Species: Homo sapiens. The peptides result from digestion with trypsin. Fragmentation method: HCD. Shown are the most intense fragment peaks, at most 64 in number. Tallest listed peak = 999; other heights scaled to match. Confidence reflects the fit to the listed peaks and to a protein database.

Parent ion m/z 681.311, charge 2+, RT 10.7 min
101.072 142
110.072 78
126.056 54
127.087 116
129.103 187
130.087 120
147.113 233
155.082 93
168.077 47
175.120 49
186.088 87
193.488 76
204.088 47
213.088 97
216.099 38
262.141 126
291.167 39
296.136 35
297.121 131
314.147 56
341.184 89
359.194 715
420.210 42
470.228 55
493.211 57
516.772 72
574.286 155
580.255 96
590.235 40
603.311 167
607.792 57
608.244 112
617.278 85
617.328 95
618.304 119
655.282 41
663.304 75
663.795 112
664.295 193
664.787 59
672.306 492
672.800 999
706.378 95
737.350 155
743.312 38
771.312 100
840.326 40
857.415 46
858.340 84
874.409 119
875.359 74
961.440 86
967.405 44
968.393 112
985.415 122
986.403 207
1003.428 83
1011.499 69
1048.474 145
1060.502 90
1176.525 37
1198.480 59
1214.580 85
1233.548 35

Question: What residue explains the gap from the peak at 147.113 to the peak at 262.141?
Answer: Gap: 115.028 | Match: aspartate (D) | Residue mass: 115.027

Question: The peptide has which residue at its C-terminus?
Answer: K (lysine).

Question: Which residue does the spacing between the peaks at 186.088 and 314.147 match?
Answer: Peak-to-peak difference 128.059; matches glutamine (Q), residue mass 128.059.

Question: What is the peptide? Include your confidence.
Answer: {"QGQSSHYSQPDK": "very strong"}

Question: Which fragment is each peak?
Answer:
mz,ion
672.800,parent-NH3^2+
359.194,y3
672.306,parent-H2O^2+
147.113,y1
986.403,b9-NH3
129.103,y1-H2O
574.286,y5
737.350,y6
1048.474,y9
101.072,a1
297.121,b3-NH3
262.141,y2
985.415,b9-H2O
130.087,y1-NH3
874.409,y7
771.312,b7-NH3
213.088,internal PD
580.255,y10-NH3^2+
341.184,y3-H2O
186.088,b2
961.440,y8
617.278,y11^2+
858.340,b8-NH3
1003.428,b9
110.072,imm H
1198.480,b11-NH3
493.211,b9-H2O^2+
314.147,b3
470.228,y4-NH3
168.077,b2-H2O
216.099,internal QS
1176.525,y10
1233.548,y11
296.136,b3-H2O

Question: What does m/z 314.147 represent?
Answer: The signal at m/z 314.147 is annotated b3: the first 3 residues (QGQ), charge 1+.

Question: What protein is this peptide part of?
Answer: Repetin (RPTN, Q6XPR3), residues 469 to 480.